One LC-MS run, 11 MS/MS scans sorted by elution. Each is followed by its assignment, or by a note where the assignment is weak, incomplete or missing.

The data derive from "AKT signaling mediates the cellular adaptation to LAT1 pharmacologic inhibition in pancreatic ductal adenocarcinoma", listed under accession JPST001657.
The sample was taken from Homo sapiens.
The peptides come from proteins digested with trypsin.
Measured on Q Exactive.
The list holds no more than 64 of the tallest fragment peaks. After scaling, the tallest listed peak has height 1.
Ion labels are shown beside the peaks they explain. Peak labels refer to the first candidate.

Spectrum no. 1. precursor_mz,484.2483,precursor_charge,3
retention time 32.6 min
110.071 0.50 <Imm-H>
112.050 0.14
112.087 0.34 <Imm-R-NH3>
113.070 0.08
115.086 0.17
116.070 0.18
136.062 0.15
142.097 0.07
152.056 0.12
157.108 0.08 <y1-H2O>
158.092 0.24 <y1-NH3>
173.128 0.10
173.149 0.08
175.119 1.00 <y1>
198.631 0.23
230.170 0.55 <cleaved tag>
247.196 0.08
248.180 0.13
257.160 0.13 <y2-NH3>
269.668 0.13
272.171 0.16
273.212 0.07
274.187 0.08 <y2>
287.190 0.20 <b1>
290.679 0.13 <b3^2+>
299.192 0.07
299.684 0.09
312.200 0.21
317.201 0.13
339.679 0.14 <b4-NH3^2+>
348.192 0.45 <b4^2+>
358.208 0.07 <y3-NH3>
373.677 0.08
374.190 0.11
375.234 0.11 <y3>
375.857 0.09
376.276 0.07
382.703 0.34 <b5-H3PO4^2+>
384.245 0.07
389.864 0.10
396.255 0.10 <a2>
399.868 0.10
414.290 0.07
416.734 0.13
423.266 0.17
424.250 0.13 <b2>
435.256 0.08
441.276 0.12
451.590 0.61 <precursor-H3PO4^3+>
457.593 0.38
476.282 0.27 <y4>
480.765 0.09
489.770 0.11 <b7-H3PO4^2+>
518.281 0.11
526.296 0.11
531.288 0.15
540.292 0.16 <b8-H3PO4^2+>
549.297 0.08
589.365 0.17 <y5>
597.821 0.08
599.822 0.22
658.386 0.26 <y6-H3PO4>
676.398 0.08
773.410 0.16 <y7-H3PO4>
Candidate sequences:
1) [TMT6plex]-GHRDS[Phospho]ITTVR: 99%
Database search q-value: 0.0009; From protein: WAS/WASL-interacting protein family member 2 (WIPF2, Q8TF74); Location: 381-390; Measured neutral mass: 1449.723 Da

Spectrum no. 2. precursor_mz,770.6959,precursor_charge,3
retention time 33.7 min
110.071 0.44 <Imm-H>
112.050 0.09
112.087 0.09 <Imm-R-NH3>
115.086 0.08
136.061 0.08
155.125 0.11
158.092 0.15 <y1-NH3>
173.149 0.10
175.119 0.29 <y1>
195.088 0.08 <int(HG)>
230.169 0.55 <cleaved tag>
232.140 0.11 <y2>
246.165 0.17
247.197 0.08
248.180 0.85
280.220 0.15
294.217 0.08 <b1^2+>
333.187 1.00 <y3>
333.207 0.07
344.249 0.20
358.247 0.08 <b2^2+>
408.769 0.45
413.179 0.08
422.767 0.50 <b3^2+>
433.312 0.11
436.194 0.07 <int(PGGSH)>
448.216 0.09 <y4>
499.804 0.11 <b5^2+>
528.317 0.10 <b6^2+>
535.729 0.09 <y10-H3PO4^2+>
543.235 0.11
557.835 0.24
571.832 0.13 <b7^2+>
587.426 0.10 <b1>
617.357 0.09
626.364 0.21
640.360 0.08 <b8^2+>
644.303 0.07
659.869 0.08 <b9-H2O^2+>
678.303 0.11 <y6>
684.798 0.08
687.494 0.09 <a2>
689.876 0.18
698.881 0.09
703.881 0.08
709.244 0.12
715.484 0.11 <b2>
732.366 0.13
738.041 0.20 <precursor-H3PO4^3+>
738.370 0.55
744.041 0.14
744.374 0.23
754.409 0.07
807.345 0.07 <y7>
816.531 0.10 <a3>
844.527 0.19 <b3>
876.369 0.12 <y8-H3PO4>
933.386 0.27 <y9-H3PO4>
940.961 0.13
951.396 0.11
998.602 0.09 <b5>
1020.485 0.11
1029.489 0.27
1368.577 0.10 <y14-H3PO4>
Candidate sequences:
1) [TMT6plex]-K[TMT6plex]QEPGGSHGS[Phospho]ETEDTGR: 99%
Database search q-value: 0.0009; From protein: G patch domain-containing protein 8 (GPATCH8, Q9UKJ3); Location: 644-660; Measured neutral mass: 2309.066 Da

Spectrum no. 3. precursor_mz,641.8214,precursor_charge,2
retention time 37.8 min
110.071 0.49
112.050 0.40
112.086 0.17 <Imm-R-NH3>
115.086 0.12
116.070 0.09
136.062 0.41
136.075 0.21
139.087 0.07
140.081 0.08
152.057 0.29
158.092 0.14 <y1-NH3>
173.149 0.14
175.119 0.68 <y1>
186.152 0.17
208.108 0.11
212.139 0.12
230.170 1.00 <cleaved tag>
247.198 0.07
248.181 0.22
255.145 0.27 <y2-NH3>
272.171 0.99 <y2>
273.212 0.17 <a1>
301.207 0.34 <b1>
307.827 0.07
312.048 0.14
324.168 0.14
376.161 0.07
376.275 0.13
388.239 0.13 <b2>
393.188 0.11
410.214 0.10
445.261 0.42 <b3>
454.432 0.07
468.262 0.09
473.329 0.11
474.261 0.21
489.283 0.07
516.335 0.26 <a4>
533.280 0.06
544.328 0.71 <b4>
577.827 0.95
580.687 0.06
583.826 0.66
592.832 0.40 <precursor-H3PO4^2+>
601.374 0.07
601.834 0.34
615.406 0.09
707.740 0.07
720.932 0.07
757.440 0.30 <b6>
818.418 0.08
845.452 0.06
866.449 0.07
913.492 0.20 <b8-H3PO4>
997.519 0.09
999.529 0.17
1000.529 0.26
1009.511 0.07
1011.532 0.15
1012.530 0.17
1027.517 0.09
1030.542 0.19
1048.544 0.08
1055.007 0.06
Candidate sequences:
1) [TMT6plex]-ASGVVNSS[Phospho]PR: 95%
From protein: Macoilin (MACO1, Q8N5G2); Location: 325-334; Measured neutral mass: 1281.628 Da

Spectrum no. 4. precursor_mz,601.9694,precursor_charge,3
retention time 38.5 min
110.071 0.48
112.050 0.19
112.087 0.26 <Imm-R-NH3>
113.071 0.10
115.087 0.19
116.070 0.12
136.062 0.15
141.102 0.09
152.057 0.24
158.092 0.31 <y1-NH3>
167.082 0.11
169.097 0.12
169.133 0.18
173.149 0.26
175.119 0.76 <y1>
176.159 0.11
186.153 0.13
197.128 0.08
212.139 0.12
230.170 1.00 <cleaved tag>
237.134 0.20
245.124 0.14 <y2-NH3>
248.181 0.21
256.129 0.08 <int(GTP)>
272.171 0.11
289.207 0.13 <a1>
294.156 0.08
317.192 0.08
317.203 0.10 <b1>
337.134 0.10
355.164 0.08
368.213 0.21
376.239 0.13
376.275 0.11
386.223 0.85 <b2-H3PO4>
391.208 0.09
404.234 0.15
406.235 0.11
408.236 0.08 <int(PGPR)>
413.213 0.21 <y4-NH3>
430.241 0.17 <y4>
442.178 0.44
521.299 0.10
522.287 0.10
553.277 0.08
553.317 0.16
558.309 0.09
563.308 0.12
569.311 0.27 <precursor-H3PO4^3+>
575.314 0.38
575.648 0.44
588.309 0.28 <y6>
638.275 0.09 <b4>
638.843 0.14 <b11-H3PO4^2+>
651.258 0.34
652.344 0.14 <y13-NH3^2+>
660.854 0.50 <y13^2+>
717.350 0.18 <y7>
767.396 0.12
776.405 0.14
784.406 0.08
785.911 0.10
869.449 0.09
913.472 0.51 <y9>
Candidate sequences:
1) [TMT6plex]-SS[Phospho]PGPRPVEGTPASR: 99%
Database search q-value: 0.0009; From protein: Chromatin assembly factor 1 subunit B (CHAF1B, Q13112); Location: 409-423; Measured neutral mass: 1802.886 Da

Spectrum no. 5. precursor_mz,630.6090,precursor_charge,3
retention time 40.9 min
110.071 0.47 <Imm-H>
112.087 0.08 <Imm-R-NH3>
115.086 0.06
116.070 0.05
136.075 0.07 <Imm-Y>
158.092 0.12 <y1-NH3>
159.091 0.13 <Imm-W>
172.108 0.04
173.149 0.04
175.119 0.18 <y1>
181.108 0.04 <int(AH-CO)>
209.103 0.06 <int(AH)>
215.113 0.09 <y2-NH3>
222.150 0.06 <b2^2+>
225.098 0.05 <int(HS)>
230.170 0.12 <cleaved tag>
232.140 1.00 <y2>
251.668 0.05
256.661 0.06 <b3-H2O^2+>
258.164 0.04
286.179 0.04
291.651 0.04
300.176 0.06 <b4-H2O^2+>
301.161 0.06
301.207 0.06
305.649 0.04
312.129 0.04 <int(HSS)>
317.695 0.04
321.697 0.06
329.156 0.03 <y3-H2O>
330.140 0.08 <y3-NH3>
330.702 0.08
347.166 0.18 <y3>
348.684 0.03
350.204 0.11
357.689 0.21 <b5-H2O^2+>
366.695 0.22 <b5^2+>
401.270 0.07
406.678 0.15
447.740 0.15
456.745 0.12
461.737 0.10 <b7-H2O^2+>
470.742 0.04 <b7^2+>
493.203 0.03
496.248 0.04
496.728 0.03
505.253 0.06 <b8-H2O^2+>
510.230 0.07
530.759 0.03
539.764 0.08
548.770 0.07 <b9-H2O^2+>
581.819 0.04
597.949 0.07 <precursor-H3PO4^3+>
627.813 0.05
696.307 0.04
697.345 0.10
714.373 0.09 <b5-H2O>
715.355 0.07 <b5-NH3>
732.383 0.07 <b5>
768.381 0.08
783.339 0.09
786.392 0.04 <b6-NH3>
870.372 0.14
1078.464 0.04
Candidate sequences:
1) [TMT6plex]-GRSSDAHSSWY[Phospho]N[Deamidated]GR: 40%
Measured neutral mass: 1888.805 Da

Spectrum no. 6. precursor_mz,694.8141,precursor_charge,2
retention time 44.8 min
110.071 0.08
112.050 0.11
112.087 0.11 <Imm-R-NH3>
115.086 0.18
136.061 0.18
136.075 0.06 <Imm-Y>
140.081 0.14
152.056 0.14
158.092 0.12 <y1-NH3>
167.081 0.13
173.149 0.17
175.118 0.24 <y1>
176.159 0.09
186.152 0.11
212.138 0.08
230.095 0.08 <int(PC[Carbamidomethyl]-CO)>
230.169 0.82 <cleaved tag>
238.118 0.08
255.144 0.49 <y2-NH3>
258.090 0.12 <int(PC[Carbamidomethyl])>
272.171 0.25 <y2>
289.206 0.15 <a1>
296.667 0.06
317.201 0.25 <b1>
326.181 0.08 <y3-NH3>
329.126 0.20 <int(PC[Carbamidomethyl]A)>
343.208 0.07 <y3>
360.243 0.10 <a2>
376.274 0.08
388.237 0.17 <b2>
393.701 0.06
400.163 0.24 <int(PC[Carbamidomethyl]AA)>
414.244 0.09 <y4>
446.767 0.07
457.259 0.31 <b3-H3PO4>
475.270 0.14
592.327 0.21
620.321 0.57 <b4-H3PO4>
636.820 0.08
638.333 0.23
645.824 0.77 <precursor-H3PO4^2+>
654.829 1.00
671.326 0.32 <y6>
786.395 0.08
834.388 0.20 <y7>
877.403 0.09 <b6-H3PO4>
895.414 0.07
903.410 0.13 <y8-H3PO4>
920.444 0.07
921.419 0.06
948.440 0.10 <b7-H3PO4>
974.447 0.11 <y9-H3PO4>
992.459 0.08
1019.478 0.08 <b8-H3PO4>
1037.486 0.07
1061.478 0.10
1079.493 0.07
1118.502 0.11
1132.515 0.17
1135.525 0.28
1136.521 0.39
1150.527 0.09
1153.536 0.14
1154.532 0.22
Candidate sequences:
1) [TMT6plex]-SAS[Phospho]YPC[Carbamidomethyl]AAPR: 99%
From protein: Autophagy-related protein 9A (ATG9A, Q7Z3C6); Location: 759-768; Measured neutral mass: 1387.614 Da

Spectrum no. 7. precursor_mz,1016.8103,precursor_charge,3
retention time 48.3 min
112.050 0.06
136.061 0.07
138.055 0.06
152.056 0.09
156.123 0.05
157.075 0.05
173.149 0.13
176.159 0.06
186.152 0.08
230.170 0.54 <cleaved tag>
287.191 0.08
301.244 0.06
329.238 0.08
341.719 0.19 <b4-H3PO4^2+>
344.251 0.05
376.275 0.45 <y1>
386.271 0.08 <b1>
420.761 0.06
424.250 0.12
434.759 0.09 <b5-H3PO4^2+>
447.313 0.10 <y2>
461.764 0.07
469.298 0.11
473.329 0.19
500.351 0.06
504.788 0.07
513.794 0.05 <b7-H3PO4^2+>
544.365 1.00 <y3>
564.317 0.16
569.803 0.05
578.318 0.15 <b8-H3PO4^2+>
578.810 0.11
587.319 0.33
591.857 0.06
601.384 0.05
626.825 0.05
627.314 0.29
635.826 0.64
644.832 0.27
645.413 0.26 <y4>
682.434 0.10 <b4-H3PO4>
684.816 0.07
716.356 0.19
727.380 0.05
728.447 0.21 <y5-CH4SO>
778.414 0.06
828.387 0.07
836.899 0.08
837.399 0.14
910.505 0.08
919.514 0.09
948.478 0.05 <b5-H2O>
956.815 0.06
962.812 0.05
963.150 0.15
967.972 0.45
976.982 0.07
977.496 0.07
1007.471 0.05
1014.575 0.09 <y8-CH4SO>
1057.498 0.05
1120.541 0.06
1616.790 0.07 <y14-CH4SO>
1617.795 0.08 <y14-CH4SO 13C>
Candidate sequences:
1) [TMT6plex]-RRAS[Phospho]WASENGETDAEGTQM[Oxidation]TPAK[TMT6plex] as its M+1 isotope: 85%
From protein: General transcription factor 3C polypeptide 1 (GTF3C1, Q12789); Location: 1862-1884; Measured neutral mass: 3047.409 Da (M+1 peak)

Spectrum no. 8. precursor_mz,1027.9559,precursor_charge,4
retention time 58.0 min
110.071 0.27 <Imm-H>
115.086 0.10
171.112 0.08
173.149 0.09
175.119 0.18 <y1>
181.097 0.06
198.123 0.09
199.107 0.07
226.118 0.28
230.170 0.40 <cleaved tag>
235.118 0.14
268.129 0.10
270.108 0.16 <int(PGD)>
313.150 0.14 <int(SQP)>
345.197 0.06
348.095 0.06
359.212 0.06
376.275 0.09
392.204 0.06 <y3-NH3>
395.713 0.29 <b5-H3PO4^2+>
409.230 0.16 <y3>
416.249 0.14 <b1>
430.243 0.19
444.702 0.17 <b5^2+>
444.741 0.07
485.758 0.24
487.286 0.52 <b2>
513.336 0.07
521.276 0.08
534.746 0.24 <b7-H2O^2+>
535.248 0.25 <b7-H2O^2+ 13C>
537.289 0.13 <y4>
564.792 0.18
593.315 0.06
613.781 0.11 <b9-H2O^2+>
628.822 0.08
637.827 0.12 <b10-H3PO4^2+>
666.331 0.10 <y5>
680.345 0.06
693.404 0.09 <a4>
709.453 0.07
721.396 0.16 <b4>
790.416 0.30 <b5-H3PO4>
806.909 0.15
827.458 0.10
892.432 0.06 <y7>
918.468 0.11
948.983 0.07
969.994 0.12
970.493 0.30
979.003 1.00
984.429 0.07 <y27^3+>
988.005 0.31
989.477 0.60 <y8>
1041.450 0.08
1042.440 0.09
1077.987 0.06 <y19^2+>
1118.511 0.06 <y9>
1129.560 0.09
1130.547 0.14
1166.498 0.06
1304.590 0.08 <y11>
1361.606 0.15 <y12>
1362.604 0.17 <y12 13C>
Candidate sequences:
1) [TMT6plex]-WAPHS[Phospho]PTASQPQSPGDPTSLEEHGGEEPPEEQPHR as its M+1 isotope: 75%
2) [TMT6plex]-WAPHS[Phospho]PTASQPQ[Deamidated]SPGDPTSLEEHGGEEPPEEQPHR: 15%
From protein: Isoform 4 of Microtubule cross-linking factor 1 (MTCL1, Q9Y4B5-4); Location: 929-963; Measured neutral mass: 4107.794 Da (M+1 peak)

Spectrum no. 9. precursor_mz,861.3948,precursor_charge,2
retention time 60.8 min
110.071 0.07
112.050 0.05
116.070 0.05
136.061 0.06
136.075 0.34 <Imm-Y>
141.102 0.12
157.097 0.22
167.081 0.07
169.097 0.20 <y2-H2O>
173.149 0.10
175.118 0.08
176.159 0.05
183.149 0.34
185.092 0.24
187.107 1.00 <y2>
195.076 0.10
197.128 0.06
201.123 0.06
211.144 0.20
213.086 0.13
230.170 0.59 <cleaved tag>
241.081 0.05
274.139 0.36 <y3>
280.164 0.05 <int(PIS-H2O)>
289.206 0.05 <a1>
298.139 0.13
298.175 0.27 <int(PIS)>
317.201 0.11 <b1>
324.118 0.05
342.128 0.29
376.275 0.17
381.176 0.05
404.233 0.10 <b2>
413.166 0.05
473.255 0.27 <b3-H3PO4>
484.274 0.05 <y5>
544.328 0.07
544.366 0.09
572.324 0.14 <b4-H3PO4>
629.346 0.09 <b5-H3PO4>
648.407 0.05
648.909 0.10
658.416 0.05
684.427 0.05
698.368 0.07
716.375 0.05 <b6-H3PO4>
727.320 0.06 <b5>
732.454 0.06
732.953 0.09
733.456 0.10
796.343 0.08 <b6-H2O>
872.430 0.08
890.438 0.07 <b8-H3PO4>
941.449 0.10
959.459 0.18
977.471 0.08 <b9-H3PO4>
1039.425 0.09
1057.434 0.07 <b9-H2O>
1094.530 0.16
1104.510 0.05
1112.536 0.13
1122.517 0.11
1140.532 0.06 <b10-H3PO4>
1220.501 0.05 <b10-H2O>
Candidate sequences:
1) [TMT6plex]-SSS[Phospho]VGSSSSYPISPA: 85%
From protein: Plectin (PLEC, Q15149); Location: 4384-4398; Measured neutral mass: 1720.775 Da

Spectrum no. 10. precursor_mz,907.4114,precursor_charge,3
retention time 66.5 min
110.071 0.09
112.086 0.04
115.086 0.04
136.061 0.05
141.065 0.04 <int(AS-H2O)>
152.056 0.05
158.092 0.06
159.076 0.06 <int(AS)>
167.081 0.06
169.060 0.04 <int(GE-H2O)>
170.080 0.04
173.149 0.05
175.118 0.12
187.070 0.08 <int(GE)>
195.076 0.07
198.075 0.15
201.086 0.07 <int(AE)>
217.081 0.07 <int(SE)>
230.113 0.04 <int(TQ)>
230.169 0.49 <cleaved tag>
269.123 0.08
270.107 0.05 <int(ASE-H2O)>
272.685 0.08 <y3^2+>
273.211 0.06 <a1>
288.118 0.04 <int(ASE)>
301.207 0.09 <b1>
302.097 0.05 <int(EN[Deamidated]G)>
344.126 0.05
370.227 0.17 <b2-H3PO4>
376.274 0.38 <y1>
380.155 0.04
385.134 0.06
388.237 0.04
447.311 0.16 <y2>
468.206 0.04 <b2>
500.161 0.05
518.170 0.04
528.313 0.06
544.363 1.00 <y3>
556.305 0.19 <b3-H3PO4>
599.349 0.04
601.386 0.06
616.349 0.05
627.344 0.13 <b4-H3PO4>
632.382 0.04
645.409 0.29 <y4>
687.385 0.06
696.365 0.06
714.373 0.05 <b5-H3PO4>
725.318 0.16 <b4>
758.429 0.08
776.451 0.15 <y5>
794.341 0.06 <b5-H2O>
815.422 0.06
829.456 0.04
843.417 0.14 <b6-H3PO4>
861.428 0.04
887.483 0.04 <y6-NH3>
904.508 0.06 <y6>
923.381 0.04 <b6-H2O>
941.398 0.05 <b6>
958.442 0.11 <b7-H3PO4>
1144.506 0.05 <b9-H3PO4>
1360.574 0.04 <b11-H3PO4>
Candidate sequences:
1) [TMT6plex]-AS[Phospho]WASEN[Deamidated]GETDAEGTQMTPAK[TMT6plex]: 90%
From protein: General transcription factor 3C polypeptide 1 (GTF3C1, Q12789); Location: 1864-1884; Measured neutral mass: 2719.212 Da

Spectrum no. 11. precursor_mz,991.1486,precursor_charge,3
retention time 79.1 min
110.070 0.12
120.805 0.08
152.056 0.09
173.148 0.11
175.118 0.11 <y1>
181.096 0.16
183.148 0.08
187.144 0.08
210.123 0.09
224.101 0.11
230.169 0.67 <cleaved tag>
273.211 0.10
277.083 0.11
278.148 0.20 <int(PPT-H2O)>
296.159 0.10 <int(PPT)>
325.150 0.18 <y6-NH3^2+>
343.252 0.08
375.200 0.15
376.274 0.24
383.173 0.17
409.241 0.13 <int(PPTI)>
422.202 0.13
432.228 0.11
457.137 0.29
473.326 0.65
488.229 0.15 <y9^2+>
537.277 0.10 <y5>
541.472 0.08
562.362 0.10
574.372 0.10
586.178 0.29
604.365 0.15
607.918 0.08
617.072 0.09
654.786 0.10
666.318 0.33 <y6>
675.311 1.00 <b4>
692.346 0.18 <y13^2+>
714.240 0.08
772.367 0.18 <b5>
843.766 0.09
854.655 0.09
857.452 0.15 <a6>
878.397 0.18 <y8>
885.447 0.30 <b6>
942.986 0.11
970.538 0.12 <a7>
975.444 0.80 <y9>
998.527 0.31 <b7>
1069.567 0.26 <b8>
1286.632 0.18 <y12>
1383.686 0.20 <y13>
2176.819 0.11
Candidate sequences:
1) [TMT6plex]-SNEDPILAPSGT[Phospho]PPPTIPPDETFGGR: 65%
2) [TMT6plex]-SNEDPILAPS[Phospho]GTPPPTIPPDETFGGR: 25%
From protein: Proline-, glutamic acid- and leucine-rich protein 1 (PELP1, Q8IZL8); Location: 734-759; Measured neutral mass: 2970.424 Da